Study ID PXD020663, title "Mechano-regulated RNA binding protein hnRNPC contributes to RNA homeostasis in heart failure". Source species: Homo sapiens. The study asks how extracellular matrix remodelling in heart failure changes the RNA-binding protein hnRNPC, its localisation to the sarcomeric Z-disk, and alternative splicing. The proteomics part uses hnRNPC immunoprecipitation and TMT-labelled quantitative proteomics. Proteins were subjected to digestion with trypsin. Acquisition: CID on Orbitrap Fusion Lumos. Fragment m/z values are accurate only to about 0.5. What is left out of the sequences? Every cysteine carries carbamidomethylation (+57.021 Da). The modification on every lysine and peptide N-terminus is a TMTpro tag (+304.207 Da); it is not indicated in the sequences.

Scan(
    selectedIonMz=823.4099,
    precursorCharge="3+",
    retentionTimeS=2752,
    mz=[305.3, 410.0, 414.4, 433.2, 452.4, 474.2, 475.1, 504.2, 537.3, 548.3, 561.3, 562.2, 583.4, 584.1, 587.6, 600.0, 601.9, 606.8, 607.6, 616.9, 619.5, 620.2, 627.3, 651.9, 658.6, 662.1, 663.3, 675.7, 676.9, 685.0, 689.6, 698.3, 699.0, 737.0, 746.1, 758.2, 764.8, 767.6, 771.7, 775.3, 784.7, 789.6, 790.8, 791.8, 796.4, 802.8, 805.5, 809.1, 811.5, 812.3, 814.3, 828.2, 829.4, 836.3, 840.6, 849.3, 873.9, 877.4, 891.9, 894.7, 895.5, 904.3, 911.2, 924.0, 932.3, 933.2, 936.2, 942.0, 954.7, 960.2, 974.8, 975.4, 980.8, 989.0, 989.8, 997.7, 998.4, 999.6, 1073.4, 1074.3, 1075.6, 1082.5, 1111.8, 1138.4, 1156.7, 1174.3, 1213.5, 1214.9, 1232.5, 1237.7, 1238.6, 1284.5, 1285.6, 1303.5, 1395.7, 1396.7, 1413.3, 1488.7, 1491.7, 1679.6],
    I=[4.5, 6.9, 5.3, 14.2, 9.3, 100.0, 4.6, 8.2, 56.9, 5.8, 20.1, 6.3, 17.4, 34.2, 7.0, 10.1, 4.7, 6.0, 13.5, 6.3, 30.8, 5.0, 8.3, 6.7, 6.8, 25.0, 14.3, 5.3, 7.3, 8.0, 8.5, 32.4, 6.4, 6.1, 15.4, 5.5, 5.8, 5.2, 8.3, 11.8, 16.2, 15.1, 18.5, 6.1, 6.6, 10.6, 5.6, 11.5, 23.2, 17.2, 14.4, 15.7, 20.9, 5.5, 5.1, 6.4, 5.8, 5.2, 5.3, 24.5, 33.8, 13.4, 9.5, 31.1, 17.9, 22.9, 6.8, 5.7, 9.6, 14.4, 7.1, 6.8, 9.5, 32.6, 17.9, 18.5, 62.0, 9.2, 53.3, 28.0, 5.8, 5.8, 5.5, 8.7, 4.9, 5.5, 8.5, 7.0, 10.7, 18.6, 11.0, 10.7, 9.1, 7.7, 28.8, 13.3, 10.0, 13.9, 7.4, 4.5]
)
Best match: GAAGPP[Oxidation]GPP[Oxidation]GAAGTP[Oxidation]GLQGMP[Oxidation]GER
Posterior probability: 0.65
Next best: GAAGPP[Oxidation]GP[Oxidation]PGAAGTP[Oxidation]GLQGMP[Oxidation]GER (prob. 0.05); another sequence or form (prob. 0.30)
Fragment matches, taking the likeliest candidate:
ion	m/z
b2	433.2
y8^2	452.4
y4	474.2
y4+i	475.1
b3	504.2
y10^2	537.3
b4	561.3
b4+i	562.2
b11^2	584.1
b12^2	619.5
y13^2	651.9
y6	662.1
b14-H2O^2	689.6
b14^2	698.3
b15-H2O^2	746.1
y18^2	849.3
b18^2	904.3
b19^2	932.3
y20^2	954.7
y9	960.2
b20-H2O^2	989.0
b20^2	998.4
y10	1073.4
y10+i	1074.3
y11-H2O	1156.7
b12	1237.7
b12+i	1238.6
b14	1395.7
b14+i	1396.7